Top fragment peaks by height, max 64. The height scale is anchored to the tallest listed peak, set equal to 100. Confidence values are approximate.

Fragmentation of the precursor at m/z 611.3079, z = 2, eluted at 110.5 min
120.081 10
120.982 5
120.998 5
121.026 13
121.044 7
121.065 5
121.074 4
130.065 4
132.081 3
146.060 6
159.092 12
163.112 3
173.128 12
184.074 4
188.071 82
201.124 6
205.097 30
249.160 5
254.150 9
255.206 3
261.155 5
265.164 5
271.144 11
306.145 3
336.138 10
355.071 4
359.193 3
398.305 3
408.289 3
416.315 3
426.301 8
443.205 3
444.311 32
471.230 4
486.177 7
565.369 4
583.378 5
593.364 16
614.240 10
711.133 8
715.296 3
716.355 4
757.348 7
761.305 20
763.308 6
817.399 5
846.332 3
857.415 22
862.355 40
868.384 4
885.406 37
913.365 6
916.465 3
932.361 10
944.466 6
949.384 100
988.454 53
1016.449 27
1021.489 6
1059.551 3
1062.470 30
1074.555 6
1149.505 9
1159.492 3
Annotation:
  205.097 y1
  306.145 y2
  817.399 y6
  1021.489 y8
  201.124 b2
  916.465 b8
  173.128 a2
  120.081 imm. F
  159.092 imm. W
Suggested sequence: VTFGFHNLTW
Chance of being right: 0.90
Molecular formula: C60H80N14O14 | Calculated mass: 1220.5978 Da | Mass error: +2.8 ppm | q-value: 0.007 | Observed mass: 1220.601 Da

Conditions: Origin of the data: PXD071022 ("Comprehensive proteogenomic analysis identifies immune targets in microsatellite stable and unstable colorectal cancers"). Origin (species): Homo sapiens. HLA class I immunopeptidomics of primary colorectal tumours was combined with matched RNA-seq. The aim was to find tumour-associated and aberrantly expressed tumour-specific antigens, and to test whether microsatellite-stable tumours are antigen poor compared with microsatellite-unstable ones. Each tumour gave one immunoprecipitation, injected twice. Sample details: material: primary tumor tissue (colon); clinical group: colorectal adenocarcinoma; extract: HLA class I peptides (W6/32 immunoprecipitation). Data were acquired on peptides that had not been treated with a protease. Instrument used: Orbitrap Ascend.